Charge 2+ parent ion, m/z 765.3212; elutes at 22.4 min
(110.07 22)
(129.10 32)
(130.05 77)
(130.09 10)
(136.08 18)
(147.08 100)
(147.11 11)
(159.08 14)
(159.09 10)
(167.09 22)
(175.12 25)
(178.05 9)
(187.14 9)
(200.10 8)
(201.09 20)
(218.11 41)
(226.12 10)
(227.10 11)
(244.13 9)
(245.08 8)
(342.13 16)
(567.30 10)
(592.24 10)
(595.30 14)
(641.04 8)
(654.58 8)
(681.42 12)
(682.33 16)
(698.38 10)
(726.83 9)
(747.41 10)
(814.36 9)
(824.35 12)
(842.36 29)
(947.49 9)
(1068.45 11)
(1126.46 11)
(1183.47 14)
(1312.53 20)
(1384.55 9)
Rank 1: [Carbamidomethyl]-LTWHSC[Carbamidomethyl]PEDEAQ [possible]; LTWH[Carbamidomethyl]SC[Carbamidomethyl]PEDEAQ [unlikely]
Positional isomers that this scan does not fully resolve.
Ions assigned for the leading candidate:
mz,ion
147.08,y1 +Q
218.11,y2 +A
595.30,b4
682.33,b5 +S
842.36,b6 +C[Carbamidomethyl]
1068.45,b8 +PE
1183.47,b9 +D
592.24,b9^2+
1312.53,b10 +E
130.05,y1-NH3
200.10,y2-H2O
201.09,y2-NH3
824.35,b6-H2O
567.30,a4
814.36,a6
227.10,internal PE
245.08,internal ED
342.13,internal PED
110.07,immonium H
159.09,immonium W

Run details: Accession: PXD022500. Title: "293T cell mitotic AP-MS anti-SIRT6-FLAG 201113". Sample organism: Homo sapiens. The study asks how SIRT6 and the anaphase-promoting complex (APC/C) regulate each other during mitosis. HEK293T cells stably expressing FLAG-tagged SIRT6 or an empty vector were arrested in mitosis with paclitaxel, and anti-FLAG immunoprecipitates were analysed by affinity purification mass spectrometry to find SIRT6 interaction partners. Conditions of this sample: strain: HEK293T; material: cells; treatment: paclitaxel (mitotic arrest); time: mitosis; medium: DMEM with 10% fetal bovine serum; extract: anti-FLAG immunoprecipitation, in-gel digest. The proteins had been digested by trypsin. Run on Q Exactive HF, fragmented with HCD.